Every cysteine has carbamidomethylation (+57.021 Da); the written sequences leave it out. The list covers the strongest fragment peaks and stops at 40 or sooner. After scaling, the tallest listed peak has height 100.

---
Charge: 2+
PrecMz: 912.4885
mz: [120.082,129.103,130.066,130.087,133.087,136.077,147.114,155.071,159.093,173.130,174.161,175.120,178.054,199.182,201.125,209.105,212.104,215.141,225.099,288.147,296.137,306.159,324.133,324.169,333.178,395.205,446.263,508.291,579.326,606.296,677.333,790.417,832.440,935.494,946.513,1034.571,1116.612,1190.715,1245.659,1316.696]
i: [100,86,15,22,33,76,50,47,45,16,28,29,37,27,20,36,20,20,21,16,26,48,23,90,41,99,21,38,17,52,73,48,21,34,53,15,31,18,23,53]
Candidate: VAH[+15.9949]ALAEGLGVIACIGEK
Est. probability: 0.70
Runners-up: none found
Assignments: 129.103 y1-H2O+; 130.087 y1-NH3+; 147.114 y1+; 225.099 int AH[+15.9949]; 296.137 int AH[+15.9949]A; 306.159 b3-H2O+; 324.169 b3+; 333.178 y3+; 395.205 b4+; 446.263 y4+; 508.291 b5+; 579.326 b6+; 606.296 y5+; 677.333 y6+; 790.417 y7+; 935.494 b10+; 946.513 y9+; 1034.571 b11+; 1116.612 y11+; 1245.659 y12+; 1316.696 y13+

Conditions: Sample origin: Homo sapiens. Recorded for this sample: strain: Jurkat clone E6-1; material: cells; medium: RPMI-1640 with 10% FBS. The protease used was trypsin. Which instrument? Q Exactive. Peaks come from MaxQuant's processed lists, in which most multiply charged fragments are given as 1+.